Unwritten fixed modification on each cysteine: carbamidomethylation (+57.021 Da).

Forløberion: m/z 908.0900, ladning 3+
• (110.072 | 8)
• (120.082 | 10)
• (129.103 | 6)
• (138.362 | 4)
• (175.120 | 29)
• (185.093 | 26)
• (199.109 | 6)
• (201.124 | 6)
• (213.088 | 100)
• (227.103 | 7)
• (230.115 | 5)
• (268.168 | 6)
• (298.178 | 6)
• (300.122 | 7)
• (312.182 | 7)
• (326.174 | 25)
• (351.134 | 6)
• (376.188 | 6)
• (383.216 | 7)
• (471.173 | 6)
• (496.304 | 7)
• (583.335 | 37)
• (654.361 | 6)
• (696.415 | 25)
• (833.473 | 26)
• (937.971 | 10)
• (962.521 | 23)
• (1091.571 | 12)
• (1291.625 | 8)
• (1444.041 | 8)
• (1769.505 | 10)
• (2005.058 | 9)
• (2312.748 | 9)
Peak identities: 213.088 PD internal, 583.335 y5+, 175.120 y1+, 833.473 y7+, 185.093 SP internal, 696.415 y6+, 326.174 PDI internal, 962.521 y8+, 1091.571 y9+, 120.082 Imm-F, 110.072 Imm-H, 300.122 SPD internal, 383.216 y3+, 227.103 PE internal, 496.304 y4+, 312.182 y2+, 201.124 IS internal, 471.173 PEED internal, 199.109 PE-CO internal, 376.188 DIF internal
Candidate peptides:
* SSPDIFDSPSPEEDKEEHISLAHR, 0.90
Formula: C116H176N32O44
Calculated mass: 2721.2518 Da
Mass error: -1.3 ppm
Share of listed intensity explained: 81%
Protein's organism: Homo sapiens
Stretches of unproven order: S1-K15

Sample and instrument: Organism of origin: Homo sapiens. Dissociation method: HCD.